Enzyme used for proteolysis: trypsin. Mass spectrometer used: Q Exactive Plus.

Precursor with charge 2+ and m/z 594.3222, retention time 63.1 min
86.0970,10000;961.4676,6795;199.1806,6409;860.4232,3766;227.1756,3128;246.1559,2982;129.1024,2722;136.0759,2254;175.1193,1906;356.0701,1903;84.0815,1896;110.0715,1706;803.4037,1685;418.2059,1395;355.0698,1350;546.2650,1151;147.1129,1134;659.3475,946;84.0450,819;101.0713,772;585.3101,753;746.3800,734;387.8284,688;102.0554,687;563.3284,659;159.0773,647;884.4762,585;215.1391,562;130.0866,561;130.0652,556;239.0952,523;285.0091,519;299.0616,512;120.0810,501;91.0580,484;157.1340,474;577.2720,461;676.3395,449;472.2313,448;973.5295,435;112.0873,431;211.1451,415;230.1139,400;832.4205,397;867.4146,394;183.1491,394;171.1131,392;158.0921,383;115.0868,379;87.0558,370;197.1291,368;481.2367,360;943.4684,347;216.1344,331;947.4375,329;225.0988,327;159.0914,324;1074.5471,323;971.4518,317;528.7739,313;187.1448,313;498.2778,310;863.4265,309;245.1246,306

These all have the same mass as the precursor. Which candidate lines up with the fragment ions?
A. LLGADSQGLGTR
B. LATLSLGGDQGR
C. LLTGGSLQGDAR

C, namely LLTGGSLQGDAR.

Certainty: 0.99
Interpreted peaks: 84.05 imm(Q-NH3), 86.10 imm(L/I), 101.07 imm(Q), 112.09 imm(R-NH3), 158.09 y1-NH3+, 159.08 internal-TG, 175.12 y1+, 187.14 internal-LT-CO, 197.13 internal-LT-H2O, 199.18 a2+, 215.14 internal-LT, 227.18 b2+, 246.16 y2+, 418.21 y4+, 472.23 y10-H2O++, 481.24 y10++, 528.77 y11-H2O++, 546.27 y5+, 585.31 precursor-H2O++, 659.35 y6+, 746.38 y7+, 803.40 y8+, 860.42 y9+, 943.47 y10-H2O+, 961.47 y10+, 1074.55 y11+